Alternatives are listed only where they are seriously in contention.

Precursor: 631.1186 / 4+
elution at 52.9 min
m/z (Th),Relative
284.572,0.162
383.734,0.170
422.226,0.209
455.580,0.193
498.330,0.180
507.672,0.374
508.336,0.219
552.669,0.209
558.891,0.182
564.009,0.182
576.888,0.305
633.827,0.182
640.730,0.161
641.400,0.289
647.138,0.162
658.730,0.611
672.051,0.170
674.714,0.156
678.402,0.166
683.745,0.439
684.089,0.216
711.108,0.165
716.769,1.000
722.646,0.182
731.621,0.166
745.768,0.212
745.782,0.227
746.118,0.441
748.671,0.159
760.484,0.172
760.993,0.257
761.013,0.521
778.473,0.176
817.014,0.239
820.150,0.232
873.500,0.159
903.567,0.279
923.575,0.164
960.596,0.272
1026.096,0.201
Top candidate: (+42.01)-MLSVENGLDPRAAIQVIKKKLVG (0.90)
Elemental formula: C112H197N31O32S; Calculated mass: 2520.4462 Da; Precursor mass error: -0.3 ppm; Explained intensity: 38%; Bonds covered: 6 of 22; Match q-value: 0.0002; Source protein: Pleckstrin homology domain-containing family M member 1 (Plekhm1, Q7TSI1); Stretches of unproven order: M1-L2, G7-D9, P10-G23
Fragment assignments:
* 761.01 = y14^2+
* 507.67 = y14^3+
* 903.57 = y17^2+ +GLD
* 960.60 = y18^2+ +N
* 640.73 = y18^3+
* 683.75 = y19^3+ +E
* 716.77 = y20^3+ +V
* 745.78 = y21^3+ +S
* 498.33 = y9-NH3^2+
* 746.12 = y21^3+ M+1

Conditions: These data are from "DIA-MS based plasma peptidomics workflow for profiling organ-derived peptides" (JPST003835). This one is from Mus musculus. Conditions of this sample: material: liver; extract: endogenous peptide extract. No digest: the peptides were measured without adding a protease. Acquired on timsTOF HT.